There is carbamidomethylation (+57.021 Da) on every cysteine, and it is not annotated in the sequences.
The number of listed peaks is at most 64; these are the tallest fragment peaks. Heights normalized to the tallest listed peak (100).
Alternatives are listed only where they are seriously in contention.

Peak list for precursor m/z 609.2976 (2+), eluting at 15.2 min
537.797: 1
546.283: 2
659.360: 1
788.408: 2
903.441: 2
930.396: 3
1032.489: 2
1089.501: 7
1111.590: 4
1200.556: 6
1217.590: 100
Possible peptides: {"KGEDELEELR": "90%"}
Modified residues: none
Molecular formula: C50H84N14O21
Calculated monoisotopic mass: 1216.5935 Da
Error: -10.6 ppm
Explained intensity: 91%
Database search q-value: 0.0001
Neutral mass: 1216.581 Da
Order not shown by the fragments: L9-R10
Fragment assignments: 546.283: y4; 659.360: y5; 788.408: y6; 903.441: y7; 930.396: b8; 1032.489: y8; 1089.501: y9; 1217.590: p

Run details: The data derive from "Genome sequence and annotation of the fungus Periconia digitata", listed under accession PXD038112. Sample source (organism): Periconia digitata. Sample details: strain: Y3 (CNCM I-4278); material: mycelium. Proteolysis was carried out with trypsin. Instrument of acquisition: timsTOF Pro.